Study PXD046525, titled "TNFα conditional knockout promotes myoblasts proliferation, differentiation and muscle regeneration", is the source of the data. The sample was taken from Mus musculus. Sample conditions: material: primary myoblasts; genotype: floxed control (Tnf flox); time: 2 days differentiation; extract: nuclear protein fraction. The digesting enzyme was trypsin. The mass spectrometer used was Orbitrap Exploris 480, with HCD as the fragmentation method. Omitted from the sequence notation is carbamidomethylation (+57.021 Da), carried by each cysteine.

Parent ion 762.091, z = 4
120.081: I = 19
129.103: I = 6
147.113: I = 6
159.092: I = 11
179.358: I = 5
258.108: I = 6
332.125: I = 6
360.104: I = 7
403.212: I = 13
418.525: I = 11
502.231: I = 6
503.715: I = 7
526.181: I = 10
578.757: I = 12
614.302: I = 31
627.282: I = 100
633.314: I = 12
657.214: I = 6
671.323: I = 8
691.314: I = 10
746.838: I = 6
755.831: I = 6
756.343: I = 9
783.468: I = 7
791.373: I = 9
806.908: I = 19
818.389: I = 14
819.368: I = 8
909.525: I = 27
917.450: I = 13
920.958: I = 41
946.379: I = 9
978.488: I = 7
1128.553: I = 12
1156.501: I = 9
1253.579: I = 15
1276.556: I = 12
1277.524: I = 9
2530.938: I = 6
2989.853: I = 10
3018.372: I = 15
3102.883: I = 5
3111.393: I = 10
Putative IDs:
* SDLWSCGITAIEMAEGAPPLCDMHPMR: highly likely, 90%
Modified residues: only the fixed ones
Share of listed intensity explained: 40%
Source protein: non-specific serine/threonine protein kinase (Map4k4, A0A0A6YW53)
Order not shown by the fragments: S1-W4, S5-A14, G16-A17, P19-L20, C21-D22, M23-H24, P25-R27
Marked peaks:
159.092  immonium W
258.108  internal-AEG
332.125  internal-EMA
403.212  y3
418.525  y10^3+
502.231  b4
578.757  y9^2+
627.282  y10^2+
671.323  y5
691.314  y12^2+
746.838  y13-H2O^2+
755.831  y13^2+
946.379  y7
1156.501  y9
1253.579  y10
Probably mixed in: LHDTFGFVDEDVFFQLGAVK, charge 3, m/z 762.05; its peaks: y1 147.113, b7 818.389, y8 909.525, b8 917.450, b11 1276.556